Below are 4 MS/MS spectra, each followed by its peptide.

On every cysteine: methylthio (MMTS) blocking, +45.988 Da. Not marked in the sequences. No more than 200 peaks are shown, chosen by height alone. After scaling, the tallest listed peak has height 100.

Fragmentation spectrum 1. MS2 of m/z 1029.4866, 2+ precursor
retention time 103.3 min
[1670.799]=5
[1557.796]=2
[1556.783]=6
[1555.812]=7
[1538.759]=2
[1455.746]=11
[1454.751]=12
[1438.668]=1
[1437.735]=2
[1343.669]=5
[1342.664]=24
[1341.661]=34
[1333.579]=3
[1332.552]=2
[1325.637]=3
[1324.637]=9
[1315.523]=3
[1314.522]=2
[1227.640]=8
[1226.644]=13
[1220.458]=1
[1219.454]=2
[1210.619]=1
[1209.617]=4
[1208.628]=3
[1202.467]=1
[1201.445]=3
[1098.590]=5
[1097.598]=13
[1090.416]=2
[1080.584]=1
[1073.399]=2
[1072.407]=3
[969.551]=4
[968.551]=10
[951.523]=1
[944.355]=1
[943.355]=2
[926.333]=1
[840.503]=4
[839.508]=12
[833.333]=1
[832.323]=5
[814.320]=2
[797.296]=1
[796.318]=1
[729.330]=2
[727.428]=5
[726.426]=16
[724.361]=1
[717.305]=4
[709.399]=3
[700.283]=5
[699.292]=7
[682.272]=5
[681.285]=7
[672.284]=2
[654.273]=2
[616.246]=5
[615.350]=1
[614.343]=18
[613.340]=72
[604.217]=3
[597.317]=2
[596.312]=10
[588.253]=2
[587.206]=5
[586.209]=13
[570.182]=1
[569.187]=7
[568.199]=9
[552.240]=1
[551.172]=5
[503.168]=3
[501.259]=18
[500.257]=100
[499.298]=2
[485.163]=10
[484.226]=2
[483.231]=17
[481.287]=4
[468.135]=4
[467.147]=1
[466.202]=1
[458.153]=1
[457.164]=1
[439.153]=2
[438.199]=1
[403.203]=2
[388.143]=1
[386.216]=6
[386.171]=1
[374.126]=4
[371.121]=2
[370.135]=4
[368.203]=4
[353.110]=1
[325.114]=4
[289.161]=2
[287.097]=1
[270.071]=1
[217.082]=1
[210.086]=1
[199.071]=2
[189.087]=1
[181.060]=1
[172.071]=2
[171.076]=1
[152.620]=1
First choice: ESGNDTIDEEELILPNRN
Reliability: 0.99
Elemental formula: C84H136N24O36 | Mass error: +1.8 ppm | Matched intensity: 82% | Cleavage: one end was not made by the enzyme
Fragment matches: 172.07 internal-GN | 189.09 a2 | 199.07 b2-H2O | 217.08 b2 | 287.10 internal-GND | 289.16 y2 | 368.20 internal-PNR | 370.14 b4-H2O | 371.12 b4-NH3 | 386.17 y3-NH3 | 388.14 b4 | 403.20 y3 | 481.29 internal-LPNR | 483.23 y4-NH3 | 485.16 b5-H2O | 500.26 y4 | 501.26 y4+i | 503.17 b5 | 586.21 b6-H2O | 596.31 y5-NH3 | 597.32 y5-NH3+i | 604.22 b6 | 613.34 y5 | 614.34 y5+i | 615.35 y5+2i | 699.29 b7-H2O | 700.28 b7-NH3 | 709.40 y6-NH3 | 717.31 b7 | 726.43 y6 | 727.43 y6+i | 814.32 b8-H2O | 832.32 b8 | 833.33 b8+i | 839.51 y7 | 943.36 b9-H2O | 944.36 b9-H2O+i | 951.52 y8-NH3 | 968.55 y8 | 969.55 y8+i | 1072.41 b10-H2O | 1090.42 b10 | 1097.60 y9 | 1201.45 b11-H2O | 1208.63 y10-H2O | 1209.62 y10-NH3 | 1210.62 y10-NH3+i | 1219.45 b11 | 1220.46 b11+i | 1226.64 y10 | 1227.64 y10+i | 1314.52 b12-H2O | 1315.52 b12-NH3 | 1324.64 y11-NH3 | 1325.64 y11-NH3+i | 1332.55 b12 | 1341.66 y11 | 1342.66 y11+i | 1343.67 y11+2i | 1437.74 y12-NH3 | 1454.75 y12 | 1455.75 y12+i | 1538.76 y13-NH3 | 1555.81 y13 | 1670.80 y14

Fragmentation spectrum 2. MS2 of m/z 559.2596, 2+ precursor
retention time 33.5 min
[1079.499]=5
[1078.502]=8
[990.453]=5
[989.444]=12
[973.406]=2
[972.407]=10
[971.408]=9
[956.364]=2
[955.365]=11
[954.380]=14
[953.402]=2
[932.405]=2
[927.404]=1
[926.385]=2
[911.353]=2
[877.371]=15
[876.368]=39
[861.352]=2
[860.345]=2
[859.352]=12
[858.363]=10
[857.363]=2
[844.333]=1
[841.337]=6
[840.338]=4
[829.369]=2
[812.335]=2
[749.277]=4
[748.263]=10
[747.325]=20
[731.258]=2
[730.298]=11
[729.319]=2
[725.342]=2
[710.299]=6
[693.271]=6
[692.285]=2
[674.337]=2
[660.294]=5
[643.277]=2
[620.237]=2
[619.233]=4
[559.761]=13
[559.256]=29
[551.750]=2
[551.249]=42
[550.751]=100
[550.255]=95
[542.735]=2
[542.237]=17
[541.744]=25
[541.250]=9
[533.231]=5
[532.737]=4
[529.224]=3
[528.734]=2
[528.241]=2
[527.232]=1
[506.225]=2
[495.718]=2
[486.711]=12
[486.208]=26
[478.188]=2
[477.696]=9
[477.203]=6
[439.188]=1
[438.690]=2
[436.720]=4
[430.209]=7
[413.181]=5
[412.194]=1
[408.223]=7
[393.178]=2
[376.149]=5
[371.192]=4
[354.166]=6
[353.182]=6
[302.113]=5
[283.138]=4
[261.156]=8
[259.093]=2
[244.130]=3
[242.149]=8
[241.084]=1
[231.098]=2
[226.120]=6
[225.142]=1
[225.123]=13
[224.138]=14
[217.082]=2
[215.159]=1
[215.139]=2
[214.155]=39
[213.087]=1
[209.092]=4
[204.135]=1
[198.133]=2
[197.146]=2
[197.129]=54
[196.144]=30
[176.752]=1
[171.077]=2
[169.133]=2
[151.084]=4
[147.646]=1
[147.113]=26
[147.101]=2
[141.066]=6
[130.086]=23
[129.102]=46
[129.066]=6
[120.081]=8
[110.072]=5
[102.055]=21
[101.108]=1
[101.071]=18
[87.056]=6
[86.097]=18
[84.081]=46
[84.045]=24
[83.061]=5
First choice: QLESTEFNK with a sodium ion in place of a proton (+21.982 Da); the site is not settled
Reliability: 0.90
Fragment matches: 84.05 Imm-E-H2O | 84.08 Imm-K-NH3 | 86.10 Imm-L/I | 87.06 Imm-N | 101.07 a1 | 101.11 Imm-K | 102.06 Imm-E | 120.08 Imm-F | 129.10 y1-H2O | 130.09 y1-NH3 | 147.11 y1 | 214.16 a2 | 215.16 a2+i | 217.08 internal-ES | 224.14 b2-H2O | 225.12 b2-NH3 | 225.14 b2-H2O+i | 242.15 b2 | 244.13 y2-NH3 | 261.16 y2 | 353.18 b3-H2O | 354.17 b3-NH3 | 371.19 b3 | 408.22 y3 | 438.69 y7²⁺ | 439.19 y7²⁺+i | 542.24 b5-NH3 | 550.26 precursor-H2O²⁺ | 550.75 precursor-NH3²⁺ | 551.25 precursor-NH3²⁺+i | 551.75 precursor-NH3²⁺+2i | 559.26 precursor²⁺ | 559.76 precursor²⁺+i | 643.28 y5-NH3 | 660.29 y5 | 692.29 b6-H2O | 693.27 b6-NH3 | 710.30 b6 | 729.32 y6-H2O | 730.30 y6-NH3 | 747.33 y6 | 829.37 a7 | 840.34 b7-NH3 | 857.36 b7 | 858.36 y7-H2O | 859.35 y7-NH3 | 876.37 y7 | 877.37 y7+i | 953.40 b8-H2O | 954.38 b8-NH3 | 971.41 b8 | 972.41 b8+i | 973.41 b8+2i | 989.44 y8 | 990.45 y8+i

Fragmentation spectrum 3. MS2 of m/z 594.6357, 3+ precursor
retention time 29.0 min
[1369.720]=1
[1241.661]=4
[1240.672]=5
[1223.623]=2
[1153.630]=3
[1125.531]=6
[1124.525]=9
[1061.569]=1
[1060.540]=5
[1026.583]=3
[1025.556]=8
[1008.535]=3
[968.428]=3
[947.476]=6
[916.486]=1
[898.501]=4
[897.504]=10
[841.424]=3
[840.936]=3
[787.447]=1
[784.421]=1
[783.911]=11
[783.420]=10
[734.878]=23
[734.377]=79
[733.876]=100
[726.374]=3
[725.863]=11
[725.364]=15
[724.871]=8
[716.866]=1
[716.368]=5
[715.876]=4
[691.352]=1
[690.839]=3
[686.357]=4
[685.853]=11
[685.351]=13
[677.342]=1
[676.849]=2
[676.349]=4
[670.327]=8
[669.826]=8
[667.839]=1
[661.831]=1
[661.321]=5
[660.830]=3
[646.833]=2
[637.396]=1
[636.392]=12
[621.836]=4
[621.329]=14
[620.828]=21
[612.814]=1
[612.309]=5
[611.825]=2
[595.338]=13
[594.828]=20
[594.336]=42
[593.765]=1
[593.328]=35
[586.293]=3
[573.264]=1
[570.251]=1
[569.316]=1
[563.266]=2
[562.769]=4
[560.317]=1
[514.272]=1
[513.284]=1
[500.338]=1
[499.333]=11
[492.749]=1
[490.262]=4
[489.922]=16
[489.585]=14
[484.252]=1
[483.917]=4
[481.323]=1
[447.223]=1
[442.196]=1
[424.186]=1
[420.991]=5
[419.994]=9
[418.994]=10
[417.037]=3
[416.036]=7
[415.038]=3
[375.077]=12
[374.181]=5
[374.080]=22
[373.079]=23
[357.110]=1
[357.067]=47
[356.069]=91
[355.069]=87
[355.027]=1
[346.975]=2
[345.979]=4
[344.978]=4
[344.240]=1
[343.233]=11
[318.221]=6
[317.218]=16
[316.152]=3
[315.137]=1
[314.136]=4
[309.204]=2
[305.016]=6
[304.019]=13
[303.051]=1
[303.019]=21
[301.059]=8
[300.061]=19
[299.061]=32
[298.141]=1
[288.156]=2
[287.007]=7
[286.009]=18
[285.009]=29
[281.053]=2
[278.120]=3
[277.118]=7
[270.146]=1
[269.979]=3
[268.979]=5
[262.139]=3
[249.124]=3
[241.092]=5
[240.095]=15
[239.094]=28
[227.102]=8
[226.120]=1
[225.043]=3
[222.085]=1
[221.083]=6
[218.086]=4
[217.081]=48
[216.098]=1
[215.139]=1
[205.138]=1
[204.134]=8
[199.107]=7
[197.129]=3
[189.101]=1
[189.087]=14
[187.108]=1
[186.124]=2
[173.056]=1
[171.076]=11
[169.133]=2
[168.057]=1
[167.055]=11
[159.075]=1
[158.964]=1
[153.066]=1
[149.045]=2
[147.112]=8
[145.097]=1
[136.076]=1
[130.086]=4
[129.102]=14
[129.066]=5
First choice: TDVPESQQNFHRPVK
Reliability: 0.99
Elemental formula: C77H120N24O25 | Mass error: -0.2 ppm | Matched intensity: 37% | Cleavage: one end was not made by the enzyme
Fragment matches: 129.10 y1-H2O | 130.09 y1-NH3 | 147.11 y1 | 189.09 a2 | 217.08 b2 | 218.09 b2+i | 288.16 a3 | 298.14 b3-H2O | 314.14 internal-PES | 315.14 internal-PES+i | 316.15 b3 | 343.23 y3 | 442.20 internal-PESQ | 481.32 y4-H2O | 489.59 y12³⁺ | 489.92 y12³⁺+i | 499.33 y4 | 500.34 y4+i | 513.28 y8²⁺ | 570.25 internal-PESQQ | 611.83 y10-H2O²⁺ | 612.31 y10-NH3²⁺ | 612.81 y10-NH3²⁺+i | 620.83 y10²⁺ | 621.33 y10²⁺+i | 621.84 y10²⁺+2i | 636.39 y5 | 637.40 y5+i | 676.35 y11-H2O²⁺ | 676.85 y11-H2O²⁺+i | 685.35 y11²⁺ | 685.85 y11²⁺+i | 686.36 y11²⁺+2i | 724.87 y12-H2O²⁺ | 725.36 y12-NH3²⁺ | 725.86 y12-NH3²⁺+i | 733.88 y12²⁺ | 734.38 y12²⁺+i | 734.88 y12²⁺+2i | 783.42 y13²⁺ | 840.94 y14²⁺ | 897.50 y7 | 898.50 y7+i | 1008.54 y8-NH3 | 1025.56 y8 | 1153.63 y9 | 1223.62 y10-NH3

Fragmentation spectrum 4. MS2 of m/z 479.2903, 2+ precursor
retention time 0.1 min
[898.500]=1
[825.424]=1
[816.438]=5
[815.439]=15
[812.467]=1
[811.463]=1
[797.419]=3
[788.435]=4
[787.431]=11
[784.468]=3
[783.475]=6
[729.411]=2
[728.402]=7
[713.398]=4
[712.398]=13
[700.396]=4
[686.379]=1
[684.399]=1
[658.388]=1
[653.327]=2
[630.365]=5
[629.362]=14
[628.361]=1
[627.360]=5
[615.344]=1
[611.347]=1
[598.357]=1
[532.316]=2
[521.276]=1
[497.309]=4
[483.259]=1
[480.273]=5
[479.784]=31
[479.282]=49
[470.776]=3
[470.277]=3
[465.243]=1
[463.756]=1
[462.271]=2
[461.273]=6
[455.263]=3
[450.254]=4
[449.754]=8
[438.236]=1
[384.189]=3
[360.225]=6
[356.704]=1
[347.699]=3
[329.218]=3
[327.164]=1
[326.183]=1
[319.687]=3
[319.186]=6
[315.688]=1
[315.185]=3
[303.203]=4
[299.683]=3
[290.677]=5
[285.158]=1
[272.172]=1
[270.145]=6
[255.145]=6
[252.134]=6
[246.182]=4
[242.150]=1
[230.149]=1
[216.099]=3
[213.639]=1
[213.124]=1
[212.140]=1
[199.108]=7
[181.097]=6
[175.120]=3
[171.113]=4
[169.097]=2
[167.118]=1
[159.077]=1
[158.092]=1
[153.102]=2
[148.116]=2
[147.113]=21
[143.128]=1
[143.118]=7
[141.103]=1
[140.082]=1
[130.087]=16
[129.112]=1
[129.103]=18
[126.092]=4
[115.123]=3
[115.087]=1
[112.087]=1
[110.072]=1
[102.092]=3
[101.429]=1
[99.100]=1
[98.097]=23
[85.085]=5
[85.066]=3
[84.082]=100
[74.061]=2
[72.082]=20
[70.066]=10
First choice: K[Trimethyl]SAPATGGVK
Reliability: 0.90
Elemental formula: C42H76N12O13 | Mass error: +0.6 ppm | Matched intensity: 56%
Fragment matches: 70.07 Imm-P | 72.08 Imm-V | 74.06 Imm-T | 84.08 Imm-K-NH3 | 85.09 Imm-K-NH3+i | 129.10 y1-H2O | 130.09 y1-NH3 | 147.11 y1 | 148.12 y1+i | 216.10 internal-TGG | 246.18 y2 | 252.13 internal-PAT-H2O | 270.15 internal-PAT | 290.68 b6-H2O²⁺ | 299.68 b6²⁺ | 303.20 y3 | 315.19 y7²⁺ | 315.69 y7²⁺+i | 319.19 b7-H2O²⁺ | 319.69 b7-H2O²⁺+i | 327.16 internal-SAPA | 329.22 b3 | 347.70 b8-H2O²⁺ | 356.70 b8²⁺ | 360.23 y4 | 384.19 internal-PATGG | 461.27 y5 | 483.26 internal-PATGGV | 497.31 b5 | 598.36 b6 | 611.35 y7-H2O | 629.36 y7 | 630.37 y7+i | 700.40 y8 | 712.40 b8 | 713.40 b8+i | 783.48 a9 | 787.43 y9 | 788.44 y9+i | 811.46 b9 | 812.47 b9+i

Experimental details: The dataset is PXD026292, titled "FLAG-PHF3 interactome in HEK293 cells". Taxon: Homo sapiens. The sample: strain: HEK293T; material: cells (anti-FLAG immunoprecipitate); time: 48 h after transfection; extract: glycine eluate, trypsin digest. Proteins were digested with trypsin. Run on Q Exactive, fragmented with HCD.